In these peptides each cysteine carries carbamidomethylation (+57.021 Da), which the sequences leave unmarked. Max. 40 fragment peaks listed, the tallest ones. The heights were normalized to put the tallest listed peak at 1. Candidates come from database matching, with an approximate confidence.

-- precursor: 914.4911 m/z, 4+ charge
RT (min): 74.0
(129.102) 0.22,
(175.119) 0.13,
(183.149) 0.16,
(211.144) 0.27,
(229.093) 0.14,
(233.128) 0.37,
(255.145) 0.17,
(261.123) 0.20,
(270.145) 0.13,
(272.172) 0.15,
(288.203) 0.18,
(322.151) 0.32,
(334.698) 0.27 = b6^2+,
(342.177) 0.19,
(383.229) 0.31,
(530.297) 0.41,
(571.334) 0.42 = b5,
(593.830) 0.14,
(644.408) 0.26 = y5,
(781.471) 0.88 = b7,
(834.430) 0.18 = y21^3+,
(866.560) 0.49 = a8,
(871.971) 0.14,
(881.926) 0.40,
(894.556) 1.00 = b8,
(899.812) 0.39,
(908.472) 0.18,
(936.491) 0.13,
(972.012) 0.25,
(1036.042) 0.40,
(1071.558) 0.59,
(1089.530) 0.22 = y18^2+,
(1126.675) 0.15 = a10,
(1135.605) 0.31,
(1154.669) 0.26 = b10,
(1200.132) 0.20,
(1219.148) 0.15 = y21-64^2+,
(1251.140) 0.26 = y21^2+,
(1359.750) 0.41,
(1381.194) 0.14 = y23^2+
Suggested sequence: RFPVAPLIPYPLITKEDINAIEM[Oxidation]EEDKRDLI (60%)

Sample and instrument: This sample is of Homo sapiens origin. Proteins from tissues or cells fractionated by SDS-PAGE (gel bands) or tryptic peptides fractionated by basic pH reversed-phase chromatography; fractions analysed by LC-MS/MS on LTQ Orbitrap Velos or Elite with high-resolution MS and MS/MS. Experimental condition: clinical group: histologically normal; time: adult; material: natural killer cells; extract: basic reversed-phase peptide fractionation; method: basic reversed-phase fractionation, LTQ Orbitrap Elite; fraction: 12. Fragmentation was done with HCD.